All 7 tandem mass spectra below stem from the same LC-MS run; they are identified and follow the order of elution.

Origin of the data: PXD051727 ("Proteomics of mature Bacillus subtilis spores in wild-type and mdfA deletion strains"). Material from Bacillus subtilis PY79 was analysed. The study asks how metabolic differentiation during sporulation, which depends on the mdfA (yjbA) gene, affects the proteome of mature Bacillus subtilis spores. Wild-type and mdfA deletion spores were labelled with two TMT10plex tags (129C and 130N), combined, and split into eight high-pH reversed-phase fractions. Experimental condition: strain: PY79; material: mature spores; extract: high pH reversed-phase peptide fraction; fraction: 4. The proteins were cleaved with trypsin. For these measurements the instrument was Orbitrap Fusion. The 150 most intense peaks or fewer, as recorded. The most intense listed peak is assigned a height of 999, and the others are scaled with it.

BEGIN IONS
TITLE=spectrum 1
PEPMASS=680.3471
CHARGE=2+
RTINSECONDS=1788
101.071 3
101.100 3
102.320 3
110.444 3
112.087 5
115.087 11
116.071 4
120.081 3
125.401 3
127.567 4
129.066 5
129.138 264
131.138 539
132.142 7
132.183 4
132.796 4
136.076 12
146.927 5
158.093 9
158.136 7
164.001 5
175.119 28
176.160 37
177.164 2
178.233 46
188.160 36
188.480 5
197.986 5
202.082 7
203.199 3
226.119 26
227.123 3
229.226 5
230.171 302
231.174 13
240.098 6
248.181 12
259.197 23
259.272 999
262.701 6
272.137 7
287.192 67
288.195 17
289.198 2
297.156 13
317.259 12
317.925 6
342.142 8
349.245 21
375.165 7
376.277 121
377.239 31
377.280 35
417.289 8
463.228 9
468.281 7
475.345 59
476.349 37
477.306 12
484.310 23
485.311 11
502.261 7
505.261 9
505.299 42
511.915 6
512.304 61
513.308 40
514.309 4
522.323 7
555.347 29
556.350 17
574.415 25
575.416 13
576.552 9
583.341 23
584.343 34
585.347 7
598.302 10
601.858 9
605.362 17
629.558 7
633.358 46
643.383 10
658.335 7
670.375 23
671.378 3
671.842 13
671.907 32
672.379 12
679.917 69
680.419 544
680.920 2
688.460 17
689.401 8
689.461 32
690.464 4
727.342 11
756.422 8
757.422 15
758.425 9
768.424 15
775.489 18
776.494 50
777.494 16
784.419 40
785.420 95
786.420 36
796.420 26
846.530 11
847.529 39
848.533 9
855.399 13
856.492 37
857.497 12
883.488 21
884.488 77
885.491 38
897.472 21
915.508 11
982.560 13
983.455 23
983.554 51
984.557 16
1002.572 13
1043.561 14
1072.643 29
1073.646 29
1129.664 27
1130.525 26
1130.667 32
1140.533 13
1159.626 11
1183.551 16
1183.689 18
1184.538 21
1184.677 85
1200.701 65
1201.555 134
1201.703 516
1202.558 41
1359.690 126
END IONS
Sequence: [+229.1629]-FQQYTSSNR - 0.90
Assignments: 101.07 Q immonium; 112.09 R-NH3 immonium; 120.08 F immonium; 129.14 reporter; 131.14 reporter; 132.14 reporter+i; 136.08 Y immonium; 158.09 y1-NH3; 175.12 y1; 230.17 intact tag; 231.17 intact tag+i; 272.14 y2-NH3; 349.25 a1; 377.24 b1; 463.23 y4; 477.31 a2; 505.30 b2; 605.36 a3; 633.36 b3; 671.84 precursor-NH3²⁺; 727.34 y6; 768.42 a4; 796.42 b4; 855.40 y7; 897.47 b5; 983.46 y8; 1359.69 precursor

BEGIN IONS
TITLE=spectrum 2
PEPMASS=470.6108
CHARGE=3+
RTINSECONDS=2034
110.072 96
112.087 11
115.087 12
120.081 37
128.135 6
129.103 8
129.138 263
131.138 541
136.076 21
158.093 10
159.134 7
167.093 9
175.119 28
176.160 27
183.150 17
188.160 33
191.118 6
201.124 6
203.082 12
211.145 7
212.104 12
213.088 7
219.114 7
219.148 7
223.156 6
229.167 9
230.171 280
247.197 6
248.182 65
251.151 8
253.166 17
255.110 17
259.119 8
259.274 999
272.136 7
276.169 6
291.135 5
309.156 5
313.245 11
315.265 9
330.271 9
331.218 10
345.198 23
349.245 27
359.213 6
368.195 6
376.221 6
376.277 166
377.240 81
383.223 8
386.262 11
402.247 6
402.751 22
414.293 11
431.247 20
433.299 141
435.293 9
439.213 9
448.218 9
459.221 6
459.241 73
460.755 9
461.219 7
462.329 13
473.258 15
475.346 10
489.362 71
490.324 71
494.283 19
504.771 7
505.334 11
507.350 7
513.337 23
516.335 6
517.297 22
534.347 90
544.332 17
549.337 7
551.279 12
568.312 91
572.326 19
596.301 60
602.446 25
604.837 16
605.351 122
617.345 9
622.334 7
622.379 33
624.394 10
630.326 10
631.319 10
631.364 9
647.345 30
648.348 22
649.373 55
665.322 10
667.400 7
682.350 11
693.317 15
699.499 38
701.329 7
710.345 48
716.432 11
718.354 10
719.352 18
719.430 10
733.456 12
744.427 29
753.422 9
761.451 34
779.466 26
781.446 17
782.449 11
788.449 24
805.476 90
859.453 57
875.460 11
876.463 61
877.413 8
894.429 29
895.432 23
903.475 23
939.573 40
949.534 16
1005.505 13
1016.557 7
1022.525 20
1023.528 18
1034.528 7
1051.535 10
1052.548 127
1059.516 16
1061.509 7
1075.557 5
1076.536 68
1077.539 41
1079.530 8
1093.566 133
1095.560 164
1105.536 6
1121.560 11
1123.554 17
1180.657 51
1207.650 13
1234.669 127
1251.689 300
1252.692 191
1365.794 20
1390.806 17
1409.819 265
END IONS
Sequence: [+229.1629]-FIDRDTGK[+229.1629] - 0.99
Assignments: 112.09 R-NH3 immonium; 120.08 F immonium; 128.14 reporter; 129.14 reporter; 131.14 reporter; 230.17 intact tag; 345.20 y7³⁺; 349.25 a1; 376.28 y1; 377.24 b1; 433.30 y2; 460.76 y6²⁺; 462.33 a2; 490.32 b2; 516.34 y3-H2O; 517.30 y7²⁺; 534.35 y3; 605.35 b3; 631.36 y4-H2O; 649.37 y4; 733.46 a4; 744.43 b4-NH3; 761.45 b4; 788.45 y5-NH3; 805.48 y5; 859.45 b5-NH3; 903.48 y6-NH3; 1409.82 precursor

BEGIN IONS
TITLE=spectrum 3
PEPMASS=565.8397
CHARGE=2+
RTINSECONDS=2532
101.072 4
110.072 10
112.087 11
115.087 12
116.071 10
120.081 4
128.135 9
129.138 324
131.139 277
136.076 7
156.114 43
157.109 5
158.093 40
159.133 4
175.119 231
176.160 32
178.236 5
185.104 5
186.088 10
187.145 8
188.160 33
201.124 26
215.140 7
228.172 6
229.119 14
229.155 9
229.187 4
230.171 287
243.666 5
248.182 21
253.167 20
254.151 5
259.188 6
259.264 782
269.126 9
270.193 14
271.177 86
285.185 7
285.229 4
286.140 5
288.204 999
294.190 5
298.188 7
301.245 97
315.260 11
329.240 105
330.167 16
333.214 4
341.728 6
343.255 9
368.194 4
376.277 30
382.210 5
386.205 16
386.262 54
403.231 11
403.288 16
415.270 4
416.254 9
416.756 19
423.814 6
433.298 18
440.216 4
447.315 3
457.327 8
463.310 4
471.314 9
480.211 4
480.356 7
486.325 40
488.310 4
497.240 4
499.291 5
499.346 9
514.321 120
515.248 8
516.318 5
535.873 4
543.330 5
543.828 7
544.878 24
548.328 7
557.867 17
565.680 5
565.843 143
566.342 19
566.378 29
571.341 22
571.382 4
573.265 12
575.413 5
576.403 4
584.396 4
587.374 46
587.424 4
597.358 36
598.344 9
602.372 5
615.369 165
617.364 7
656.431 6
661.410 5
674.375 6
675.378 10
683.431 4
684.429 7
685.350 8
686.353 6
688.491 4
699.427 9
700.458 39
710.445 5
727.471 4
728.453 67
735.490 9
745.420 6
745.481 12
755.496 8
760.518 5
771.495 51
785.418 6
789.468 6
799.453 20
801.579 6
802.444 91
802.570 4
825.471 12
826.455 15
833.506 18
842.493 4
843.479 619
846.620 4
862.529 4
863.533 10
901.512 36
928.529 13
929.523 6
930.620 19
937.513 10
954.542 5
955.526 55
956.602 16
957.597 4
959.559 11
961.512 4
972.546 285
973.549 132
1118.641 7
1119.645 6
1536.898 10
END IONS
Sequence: [+229.1629]-VGQTLDIR - 0.99
Assignments: 101.07 Q immonium; 112.09 R-NH3 immonium; 128.14 reporter; 129.14 reporter; 131.14 reporter; 157.11 y1-H2O; 158.09 y1-NH3; 175.12 y1; 186.09 internal-GQ; 187.15 internal-TL-CO; 201.12 internal-LD-CO; 215.14 internal-TL; 229.12 internal-LD; 230.17 intact tag; 270.19 y2-H2O; 271.18 y2-NH3; 288.20 y2; 301.25 a1; 329.24 b1; 330.17 internal-TLD; 386.21 y3-NH3; 386.26 b2; 403.23 y3; 486.33 a3; 499.29 y4-NH3; 514.32 b3; 516.32 y4; 565.84 precursor²⁺; 566.34 precursor²⁺+i; 587.37 a4; 597.36 b4-H2O; 598.34 b4-NH3; 615.37 b4; 617.36 y5; 700.46 a5; 710.45 b5-H2O; 728.45 b5; 745.42 y6; 785.42 y7-NH3; 802.44 y7; 825.47 b6-H2O; 826.46 b6-NH3; 843.48 b6

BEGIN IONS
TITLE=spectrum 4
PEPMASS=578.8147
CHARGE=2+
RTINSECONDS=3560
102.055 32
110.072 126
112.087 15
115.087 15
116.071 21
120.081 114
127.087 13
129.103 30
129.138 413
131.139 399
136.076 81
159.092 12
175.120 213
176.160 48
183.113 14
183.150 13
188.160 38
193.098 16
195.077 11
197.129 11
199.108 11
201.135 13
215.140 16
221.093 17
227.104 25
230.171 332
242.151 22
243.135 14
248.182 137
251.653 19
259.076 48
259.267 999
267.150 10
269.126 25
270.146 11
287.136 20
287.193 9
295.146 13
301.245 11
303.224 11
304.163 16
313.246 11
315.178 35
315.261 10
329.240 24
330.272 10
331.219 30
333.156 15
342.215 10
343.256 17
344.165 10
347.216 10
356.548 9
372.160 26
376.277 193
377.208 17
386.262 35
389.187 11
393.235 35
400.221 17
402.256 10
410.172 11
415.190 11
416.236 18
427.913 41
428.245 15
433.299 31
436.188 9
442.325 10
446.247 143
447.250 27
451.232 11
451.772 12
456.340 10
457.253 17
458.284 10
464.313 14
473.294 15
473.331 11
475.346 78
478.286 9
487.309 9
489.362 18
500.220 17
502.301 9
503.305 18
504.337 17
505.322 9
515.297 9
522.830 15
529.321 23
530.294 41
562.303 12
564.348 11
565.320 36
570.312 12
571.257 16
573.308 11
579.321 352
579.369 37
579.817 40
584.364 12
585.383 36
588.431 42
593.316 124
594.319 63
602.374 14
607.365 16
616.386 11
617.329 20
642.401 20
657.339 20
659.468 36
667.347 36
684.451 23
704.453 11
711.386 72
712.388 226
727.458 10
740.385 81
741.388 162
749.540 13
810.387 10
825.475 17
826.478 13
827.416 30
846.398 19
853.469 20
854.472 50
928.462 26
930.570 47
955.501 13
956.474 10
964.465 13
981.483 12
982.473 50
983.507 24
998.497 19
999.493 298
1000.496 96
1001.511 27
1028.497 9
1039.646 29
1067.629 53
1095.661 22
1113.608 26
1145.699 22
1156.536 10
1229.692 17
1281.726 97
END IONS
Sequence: [+229.1629]-TDFFLER - 0.99
Assignments: 102.06 E immonium; 112.09 R-NH3 immonium; 120.08 F immonium; 129.14 reporter; 131.14 reporter; 175.12 y1; 230.17 intact tag; 287.14 y2-NH3; 303.22 a1; 304.16 y2; 331.22 b1; 400.22 y3-NH3; 446.25 b2; 447.25 b2+i; 565.32 a3; 593.32 b3; 594.32 b3+i; 711.39 y5; 712.39 a4; 740.39 b4; 825.48 a5; 826.48 a5+i; 853.47 b5

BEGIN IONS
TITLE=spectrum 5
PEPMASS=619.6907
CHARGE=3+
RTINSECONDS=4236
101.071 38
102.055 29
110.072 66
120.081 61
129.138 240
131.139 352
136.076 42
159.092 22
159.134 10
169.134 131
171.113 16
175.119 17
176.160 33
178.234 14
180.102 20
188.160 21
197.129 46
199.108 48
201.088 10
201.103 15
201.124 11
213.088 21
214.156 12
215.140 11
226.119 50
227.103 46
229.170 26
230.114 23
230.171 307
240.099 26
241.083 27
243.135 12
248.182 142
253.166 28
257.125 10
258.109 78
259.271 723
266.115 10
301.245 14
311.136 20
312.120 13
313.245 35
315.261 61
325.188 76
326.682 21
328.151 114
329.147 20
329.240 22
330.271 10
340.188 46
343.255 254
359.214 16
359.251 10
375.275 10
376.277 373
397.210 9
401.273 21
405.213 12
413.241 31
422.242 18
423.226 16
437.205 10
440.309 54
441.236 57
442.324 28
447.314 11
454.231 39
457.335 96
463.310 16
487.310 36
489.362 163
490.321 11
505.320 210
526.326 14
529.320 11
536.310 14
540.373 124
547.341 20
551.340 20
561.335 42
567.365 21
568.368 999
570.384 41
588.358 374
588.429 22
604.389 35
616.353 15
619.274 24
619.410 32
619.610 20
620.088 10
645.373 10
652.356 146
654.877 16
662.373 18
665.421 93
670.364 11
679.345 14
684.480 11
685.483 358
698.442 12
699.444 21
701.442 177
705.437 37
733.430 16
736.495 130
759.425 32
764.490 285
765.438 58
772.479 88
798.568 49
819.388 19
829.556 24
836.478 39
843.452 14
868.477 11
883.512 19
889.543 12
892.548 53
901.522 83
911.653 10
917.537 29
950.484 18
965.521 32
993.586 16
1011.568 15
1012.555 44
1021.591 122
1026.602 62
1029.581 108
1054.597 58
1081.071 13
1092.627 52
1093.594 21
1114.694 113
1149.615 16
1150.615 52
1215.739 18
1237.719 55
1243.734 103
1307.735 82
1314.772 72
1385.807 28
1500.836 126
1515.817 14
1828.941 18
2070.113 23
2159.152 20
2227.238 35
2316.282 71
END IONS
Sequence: [+229.1629]-LPQPVQEAIM[+15.9949]EK[+229.1629] - 0.99
Assignments: 101.07 Q immonium; 102.06 E immonium; 129.14 reporter; 131.14 reporter; 230.17 intact tag; 253.17 y2²⁺; 311.14 internal-QEA-H2O; 315.26 a1; 325.19 internal-QPV; 326.68 y3²⁺; 329.15 internal-QEA; 343.26 b1; 359.25 y1-NH3; 376.28 y1; 422.24 internal-PQPV; 440.31 b2; 454.23 internal-PVQE; 487.31 y2-H2O; 505.32 y2; 540.37 a3; 551.34 b3-NH3; 568.37 b3; 588.36 y3-CH4SO; 652.36 y3; 665.42 b4; 679.35 internal-PQPVQE; 701.44 y4-CH4SO; 736.50 a5; 764.49 b5; 765.44 y4; 772.48 y5-CH4SO; 836.48 y5; 892.55 b6; 901.52 y6-CH4SO; 965.52 y6; 1021.59 b7; 1029.58 y7-CH4SO; 1092.63 b8

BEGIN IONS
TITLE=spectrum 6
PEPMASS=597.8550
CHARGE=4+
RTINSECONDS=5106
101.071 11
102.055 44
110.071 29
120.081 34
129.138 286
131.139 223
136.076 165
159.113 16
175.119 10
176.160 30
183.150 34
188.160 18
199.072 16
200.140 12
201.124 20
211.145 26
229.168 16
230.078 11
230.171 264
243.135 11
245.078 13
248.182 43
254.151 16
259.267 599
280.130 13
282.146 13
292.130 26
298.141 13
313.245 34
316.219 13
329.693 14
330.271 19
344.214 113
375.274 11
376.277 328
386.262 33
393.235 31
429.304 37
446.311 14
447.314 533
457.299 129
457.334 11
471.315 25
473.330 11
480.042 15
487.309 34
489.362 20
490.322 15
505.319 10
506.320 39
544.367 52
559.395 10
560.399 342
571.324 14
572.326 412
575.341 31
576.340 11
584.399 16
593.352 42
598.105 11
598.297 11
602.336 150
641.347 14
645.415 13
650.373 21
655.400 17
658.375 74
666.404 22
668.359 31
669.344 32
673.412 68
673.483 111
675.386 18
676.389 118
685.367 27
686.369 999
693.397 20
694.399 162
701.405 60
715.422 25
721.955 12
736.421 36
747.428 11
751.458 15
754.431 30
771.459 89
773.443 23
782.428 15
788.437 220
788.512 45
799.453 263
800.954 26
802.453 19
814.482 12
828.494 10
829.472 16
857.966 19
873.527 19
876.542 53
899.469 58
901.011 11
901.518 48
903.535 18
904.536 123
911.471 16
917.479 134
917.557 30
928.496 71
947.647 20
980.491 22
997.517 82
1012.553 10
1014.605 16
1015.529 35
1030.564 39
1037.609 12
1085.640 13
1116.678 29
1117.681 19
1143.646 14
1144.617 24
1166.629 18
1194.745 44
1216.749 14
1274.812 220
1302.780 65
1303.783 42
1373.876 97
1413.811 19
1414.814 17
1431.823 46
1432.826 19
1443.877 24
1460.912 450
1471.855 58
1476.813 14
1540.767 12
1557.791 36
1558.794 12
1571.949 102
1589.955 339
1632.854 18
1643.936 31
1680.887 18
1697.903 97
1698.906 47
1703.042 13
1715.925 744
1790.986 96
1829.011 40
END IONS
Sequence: [+229.1629]-NLDNIESVK[+229.1629]EDILAK[+229.1629] - 0.99
Assignments: 102.06 E immonium; 129.14 reporter; 131.14 reporter; 230.08 internal-DN; 230.17 intact tag; 243.14 internal-IE; 245.08 internal-ED; 316.22 a1; 344.21 b1; 376.28 y1; 429.30 a2; 447.31 y2; 457.30 b2; 457.33 internal-VK[+229.1629]; 487.31 internal-K[+229.1629]E; 544.37 internal-SVK[+229.1629]; 560.40 y3; 572.33 b3; 593.35 precursor-H2O⁴⁺; 602.34 internal-K[+229.1629]ED; 658.38 a4; 668.36 b4-H2O; 669.34 b4-NH3; 673.41 internal-ESVK[+229.1629]; 673.48 y4; 686.37 b4; 701.41 internal-VK[+229.1629]ED; 715.42 internal-K[+229.1629]EDI; 721.96 y9-H2O²⁺; 771.46 a5; 782.43 b5-NH3; 788.51 y5; 799.45 b5; 800.95 b10²⁺; 911.47 b6-NH3; 917.56 y6; 928.50 b6; 997.52 b7-H2O; 1015.53 b7; 1274.81 y7; 1373.88 y8; 1443.88 y9-NH3; 1460.91 y9; 1471.86 b9; 1571.95 y10-H2O; 1589.96 y10; 1697.90 b11-H2O; 1698.91 b11-H2O+i; 1703.04 y11; 1715.93 b11; 1829.01 b12

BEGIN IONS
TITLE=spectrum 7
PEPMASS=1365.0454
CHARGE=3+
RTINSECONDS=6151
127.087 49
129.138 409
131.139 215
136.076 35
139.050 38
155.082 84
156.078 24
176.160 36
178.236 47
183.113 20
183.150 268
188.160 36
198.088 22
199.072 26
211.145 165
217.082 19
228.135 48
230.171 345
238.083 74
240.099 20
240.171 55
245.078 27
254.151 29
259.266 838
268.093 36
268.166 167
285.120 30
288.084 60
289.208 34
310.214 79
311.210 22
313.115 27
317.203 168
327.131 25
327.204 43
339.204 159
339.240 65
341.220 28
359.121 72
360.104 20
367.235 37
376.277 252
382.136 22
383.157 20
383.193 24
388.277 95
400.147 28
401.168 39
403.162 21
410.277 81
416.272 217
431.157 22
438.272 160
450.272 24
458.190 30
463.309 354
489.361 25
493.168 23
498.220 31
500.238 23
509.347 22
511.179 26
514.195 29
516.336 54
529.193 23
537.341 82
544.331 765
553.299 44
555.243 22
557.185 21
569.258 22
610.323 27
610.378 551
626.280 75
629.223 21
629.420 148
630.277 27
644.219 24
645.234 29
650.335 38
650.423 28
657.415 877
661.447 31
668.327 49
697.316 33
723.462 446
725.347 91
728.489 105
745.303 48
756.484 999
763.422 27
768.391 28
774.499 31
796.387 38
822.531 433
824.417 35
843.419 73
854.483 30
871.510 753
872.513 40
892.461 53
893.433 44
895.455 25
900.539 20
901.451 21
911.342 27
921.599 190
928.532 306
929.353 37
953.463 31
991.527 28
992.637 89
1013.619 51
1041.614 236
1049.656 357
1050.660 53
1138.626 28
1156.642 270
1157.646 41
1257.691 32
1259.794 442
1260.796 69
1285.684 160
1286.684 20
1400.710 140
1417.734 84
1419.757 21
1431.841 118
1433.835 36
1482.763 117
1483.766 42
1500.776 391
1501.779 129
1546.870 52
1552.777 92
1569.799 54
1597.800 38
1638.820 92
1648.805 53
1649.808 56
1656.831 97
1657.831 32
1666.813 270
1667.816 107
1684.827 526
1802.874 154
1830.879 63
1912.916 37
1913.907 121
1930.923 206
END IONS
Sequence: [+229.1629]-SVQLVNGIDEDM[+15.9949]NSYTVGPIVANGDPIGAVVIFSK[+229.1629] - 0.90
Assignments: 127.09 internal-GP-CO; 129.14 reporter; 131.14 reporter; 136.08 Y immonium; 155.08 internal-GP; 183.15 internal-PI-CO; 211.15 internal-PI; 217.08 internal-DE-CO; 228.14 internal-VQ; 230.17 intact tag; 245.08 internal-DE; 254.15 internal-VGP; 268.17 internal-GPI; 289.21 a1; 310.21 internal-PIV; 317.20 b1; 327.20 internal-LVN; 339.20 internal-PIGA; 341.22 internal-VQL; 360.10 internal-DED; 367.24 internal-VGPI; 376.28 y1; 383.19 internal-GDPI; 388.28 a2; 416.27 b2; 438.27 internal-PIGAV; 463.31 y2; 516.34 a3; 537.34 internal-PIGAVV; 544.33 b3; 610.38 y3; 629.42 a4; 657.42 b4; 723.46 y4; 728.49 a5; 756.48 b5; 822.53 y5; 921.60 y6; 992.64 y7; 1041.61 y19²⁺; 1049.66 y8; 1050.66 y8+i; 1138.63 b9-NH3; 1259.79 y10; 1260.80 y10+i; 1431.84 y12; 1482.76 b12-CH4SO; 1483.77 b12-CH4SO+i